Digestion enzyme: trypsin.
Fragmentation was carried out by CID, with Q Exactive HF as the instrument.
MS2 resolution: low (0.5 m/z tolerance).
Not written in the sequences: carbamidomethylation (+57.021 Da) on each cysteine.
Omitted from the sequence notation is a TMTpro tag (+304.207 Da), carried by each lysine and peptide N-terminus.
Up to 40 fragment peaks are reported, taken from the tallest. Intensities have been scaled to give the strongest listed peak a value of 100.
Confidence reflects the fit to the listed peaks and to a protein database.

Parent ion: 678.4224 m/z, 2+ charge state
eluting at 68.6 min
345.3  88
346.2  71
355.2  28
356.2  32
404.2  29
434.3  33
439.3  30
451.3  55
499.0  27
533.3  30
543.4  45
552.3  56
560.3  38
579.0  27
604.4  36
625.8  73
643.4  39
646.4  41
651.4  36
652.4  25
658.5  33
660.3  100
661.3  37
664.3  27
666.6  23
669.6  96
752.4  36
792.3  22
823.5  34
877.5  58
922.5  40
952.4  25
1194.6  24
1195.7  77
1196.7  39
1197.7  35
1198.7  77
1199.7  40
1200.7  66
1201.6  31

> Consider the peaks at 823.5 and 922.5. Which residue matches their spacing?
gap=99.0; residue=valine (V); residue mass=99.1

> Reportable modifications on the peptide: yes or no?
No modification to report.

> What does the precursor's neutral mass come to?
Neutral mass = 2 × (m/z − 1.00728) = 1354.830 Da.

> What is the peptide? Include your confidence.
EVATVTK, probability 99%

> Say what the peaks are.
b(1) (434.3), y(1) (451.3), b(2) (533.3), y(2) (552.3), b(3) (604.4), y(3) (651.4), precursor-H2O++ (669.6), y(4) (752.4), y(5) (823.5), y(6) (922.5)

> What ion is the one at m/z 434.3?
At m/z 434.3 the ion is b(1), which denotes the first residue (E), charge 1+.